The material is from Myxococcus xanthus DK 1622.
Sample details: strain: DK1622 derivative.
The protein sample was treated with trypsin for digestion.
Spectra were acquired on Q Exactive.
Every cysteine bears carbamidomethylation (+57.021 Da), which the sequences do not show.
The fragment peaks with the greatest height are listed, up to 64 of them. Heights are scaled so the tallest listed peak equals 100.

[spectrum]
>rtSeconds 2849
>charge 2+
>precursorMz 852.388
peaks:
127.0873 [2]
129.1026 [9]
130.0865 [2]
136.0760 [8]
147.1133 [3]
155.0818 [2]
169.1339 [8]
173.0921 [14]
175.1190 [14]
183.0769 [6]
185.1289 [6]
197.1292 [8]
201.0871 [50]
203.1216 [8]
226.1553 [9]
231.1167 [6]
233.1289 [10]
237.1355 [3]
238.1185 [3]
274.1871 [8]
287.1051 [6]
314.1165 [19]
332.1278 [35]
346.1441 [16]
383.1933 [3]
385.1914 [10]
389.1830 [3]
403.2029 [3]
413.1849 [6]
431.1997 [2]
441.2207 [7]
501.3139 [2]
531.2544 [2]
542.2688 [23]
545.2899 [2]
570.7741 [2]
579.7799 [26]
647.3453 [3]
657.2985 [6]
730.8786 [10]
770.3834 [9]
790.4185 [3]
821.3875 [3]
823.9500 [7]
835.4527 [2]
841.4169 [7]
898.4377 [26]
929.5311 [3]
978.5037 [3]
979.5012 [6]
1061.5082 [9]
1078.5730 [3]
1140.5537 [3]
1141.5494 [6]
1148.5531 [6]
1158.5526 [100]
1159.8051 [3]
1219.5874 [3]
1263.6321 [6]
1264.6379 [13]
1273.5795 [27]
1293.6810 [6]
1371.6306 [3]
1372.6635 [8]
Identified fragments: y1 at 175.1190; y3 at 441.2207; y4 at 542.2688; y5 at 657.2985; y6 at 770.3834; y7 at 841.4169; y8 at 898.4377; y9 at 1061.5082; y9++ at 531.2544; y10 at 1158.5526; y10++ at 579.7799; y11 at 1273.5795; b2 at 201.0871; b3 at 332.1278; b4 at 431.1997; y10-H2O at 1140.5537; y10-H2O++ at 570.7741; b2-H2O at 183.0769; b3-H2O at 314.1165; b4-H2O at 413.1849; a2 at 173.0921; a4 at 403.2029; AL internal at 185.1289; MV-CO internal at 203.1216; MV internal at 231.1167; MVD internal at 346.1441; PYGA internal at 389.1830; immonium Y at 136.0760
Likeliest peptide: EAMVDPYGALDTHER (confidence 99%)
Mods: none
Chemical formula: C72H110N20O26S
Calculated mass: 1702.7621 Da
Backbone bonds with an ion: 12 of 14
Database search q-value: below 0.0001
From protein: Glycosyl transferase, group 2 family protein (MXAN_4619, Q1D3I6)
Position in protein: 665-679
Measured neutral mass: 1702.761 Da
Order not fixed by the main ion series: E1-A2, H13-E14